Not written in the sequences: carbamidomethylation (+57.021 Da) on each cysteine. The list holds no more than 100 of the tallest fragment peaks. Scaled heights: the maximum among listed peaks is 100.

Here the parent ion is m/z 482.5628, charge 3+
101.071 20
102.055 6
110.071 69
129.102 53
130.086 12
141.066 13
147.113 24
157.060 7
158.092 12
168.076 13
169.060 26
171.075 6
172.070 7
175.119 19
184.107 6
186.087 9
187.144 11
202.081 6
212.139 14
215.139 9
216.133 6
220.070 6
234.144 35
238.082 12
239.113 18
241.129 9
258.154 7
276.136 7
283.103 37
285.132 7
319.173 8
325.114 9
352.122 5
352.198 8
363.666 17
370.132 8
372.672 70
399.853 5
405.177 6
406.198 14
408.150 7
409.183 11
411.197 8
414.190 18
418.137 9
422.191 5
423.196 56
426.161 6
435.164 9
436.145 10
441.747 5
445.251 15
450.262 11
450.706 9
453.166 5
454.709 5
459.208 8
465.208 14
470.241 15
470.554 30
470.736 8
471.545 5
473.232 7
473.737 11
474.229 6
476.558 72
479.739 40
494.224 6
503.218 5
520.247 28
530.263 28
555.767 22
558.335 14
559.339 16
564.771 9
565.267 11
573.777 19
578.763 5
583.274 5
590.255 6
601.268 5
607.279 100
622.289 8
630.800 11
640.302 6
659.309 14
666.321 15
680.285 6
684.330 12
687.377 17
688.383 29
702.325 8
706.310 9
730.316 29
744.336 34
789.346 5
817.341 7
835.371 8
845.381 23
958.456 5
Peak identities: {"y_6": 607.279, "precursor-H2O³⁺": 476.558, "y_7²⁺": 372.672, "immonium H": 110.071, "y_8²⁺": 423.196, "y_9²⁺": 479.739, "b_3-NH3": 283.103, "y_7": 744.336, "y_5": 520.247, "y_10²⁺": 530.263, "b_2-NH3": 169.060, "y_8": 845.381, "a_1": 101.071, "y_1": 175.119, "y_11²⁺": 573.777, "y_8-H2O²⁺": 414.190, "int(TH)": 239.113, "y_7-H2O²⁺": 363.666, "y_4": 406.198, "y_13²⁺": 659.309, "b_2-H2O": 168.076, "a_2": 158.092, "b_7-H2O": 684.330, "int(TL-CO)": 187.144, "y_12²⁺": 630.800, "y_11-NH3²⁺": 565.267, "b_2": 186.087, "int(TL)": 215.139, "y_11-H2O²⁺": 564.771, "y_3": 319.173, "b_8-H2O²⁺": 411.197, "int(LTH)": 352.198, "y_9-H2O²⁺": 470.736, "y_12-NH3²⁺": 622.289, "b_4-NH3": 370.132, "int(GN)": 172.070, "y_6-NH3": 590.255, "int(NS)": 202.081, "y_5-NH3": 503.218, "b_9-H2O²⁺": 454.709}
Candidates:
  QGNSTLTHSNSSGR: 99%
Mods: none | Theoretical neutral mass: 1444.6655 Da
Further peaks fit a co-eluting peptide: M[Oxidation]KEIAAQR [z=2] - b_2 276.136, b_3 405.177, y_4 445.251, y_5 558.335, y_6 687.377

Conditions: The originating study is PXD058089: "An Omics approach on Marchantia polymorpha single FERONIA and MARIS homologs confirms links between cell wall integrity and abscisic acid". The sample comes from Marchantia polymorpha. Recorded for this sample: run type: fraction series; material: thallus with rhizoids; pooled conditions: Tak-1, Tak-2, Mpfer-1, Mpmri-1; extract: strong cation exchange fractionation; fraction: SCX fraction 8. Protein digestion was performed with trypsin. Fragmentation was carried out by HCD, with Q Exactive Plus as the instrument.